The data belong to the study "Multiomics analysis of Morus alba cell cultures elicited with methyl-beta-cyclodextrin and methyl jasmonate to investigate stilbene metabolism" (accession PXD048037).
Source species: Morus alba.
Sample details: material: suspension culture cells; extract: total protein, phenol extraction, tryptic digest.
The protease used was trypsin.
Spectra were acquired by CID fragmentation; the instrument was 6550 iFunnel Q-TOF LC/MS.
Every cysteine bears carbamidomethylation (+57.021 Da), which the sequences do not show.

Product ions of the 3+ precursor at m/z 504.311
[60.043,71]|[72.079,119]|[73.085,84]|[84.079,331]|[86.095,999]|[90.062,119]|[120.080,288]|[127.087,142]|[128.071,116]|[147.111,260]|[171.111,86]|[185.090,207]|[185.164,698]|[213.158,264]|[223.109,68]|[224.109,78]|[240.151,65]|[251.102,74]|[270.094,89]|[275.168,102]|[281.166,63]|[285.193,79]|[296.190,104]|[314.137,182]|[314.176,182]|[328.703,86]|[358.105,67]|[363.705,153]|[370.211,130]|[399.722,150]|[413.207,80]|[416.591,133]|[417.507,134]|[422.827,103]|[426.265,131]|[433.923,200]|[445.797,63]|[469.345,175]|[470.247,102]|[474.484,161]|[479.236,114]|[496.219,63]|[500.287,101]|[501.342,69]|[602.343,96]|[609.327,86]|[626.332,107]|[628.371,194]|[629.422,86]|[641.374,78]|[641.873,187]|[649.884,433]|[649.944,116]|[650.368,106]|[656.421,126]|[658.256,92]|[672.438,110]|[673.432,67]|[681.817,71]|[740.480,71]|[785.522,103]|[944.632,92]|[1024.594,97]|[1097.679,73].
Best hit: IVPSEVTIK(carb)LLQK (high, 85%)
Modified residues: carbamylation on K9
Formula: C69H123N17O20
Share of listed intensity explained: 38%
Backbone bonds with an ion: 6 of 12
Protein match: UMP-CMP kinase (L484_023892, W9RFW9)
Precursor neutral mass: 1509.911 Da
Order taken from the database: I1-V2, P3-T7
Peaks accounted for: 86.095 is imm. L/I; 185.164 is a2; 649.884 is y11++; 84.079 is imm. K-NH3; 213.158 is b2; 147.111 is y1; 72.079 is imm. V; 672.438 is y5; 785.522 is y6; 275.168 is y2; 641.374 is y11-NH3++; 60.043 is imm. S; 501.342 is y4